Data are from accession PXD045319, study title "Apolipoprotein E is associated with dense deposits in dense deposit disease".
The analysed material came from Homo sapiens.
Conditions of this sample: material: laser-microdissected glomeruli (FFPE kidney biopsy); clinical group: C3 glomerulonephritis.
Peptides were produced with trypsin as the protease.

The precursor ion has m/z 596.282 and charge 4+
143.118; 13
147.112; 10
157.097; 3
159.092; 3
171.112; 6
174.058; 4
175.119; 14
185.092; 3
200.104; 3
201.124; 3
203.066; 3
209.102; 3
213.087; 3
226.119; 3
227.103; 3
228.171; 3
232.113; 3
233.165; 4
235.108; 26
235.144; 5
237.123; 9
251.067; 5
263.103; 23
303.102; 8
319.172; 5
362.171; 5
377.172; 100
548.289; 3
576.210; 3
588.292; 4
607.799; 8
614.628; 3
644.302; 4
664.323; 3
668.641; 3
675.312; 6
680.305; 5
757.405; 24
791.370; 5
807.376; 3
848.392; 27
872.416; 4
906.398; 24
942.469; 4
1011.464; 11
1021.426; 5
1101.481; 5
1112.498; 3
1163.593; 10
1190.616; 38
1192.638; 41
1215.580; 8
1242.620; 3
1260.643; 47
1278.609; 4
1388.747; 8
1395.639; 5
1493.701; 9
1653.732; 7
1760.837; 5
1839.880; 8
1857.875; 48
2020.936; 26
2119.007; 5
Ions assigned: 175.119 = y1, 757.405 = y8, 607.799 = y13^2, 1760.837 = y18, 1857.875 = y19, 2020.936 = y20, 263.103 = b2, 362.171 = b3, 1839.880 = y19-H2O, 235.108 = a2, 644.302 = internal PSSTRD
Ranking:
1. DFVYPSSTRDPSASN[+0.9840]GGGSPARR (highly likely, 85%)
2. another sequence or form (less likely, 15%)
PTMs: deamidation on N15
Calculated mass: 2381.0996 Da
Share of listed intensity explained: 27%
Bond coverage: 7 of 22
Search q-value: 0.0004
Protein: Vinexin (SORBS3, O60504)
Location: 355-377
Neutral mass: 2381.099 Da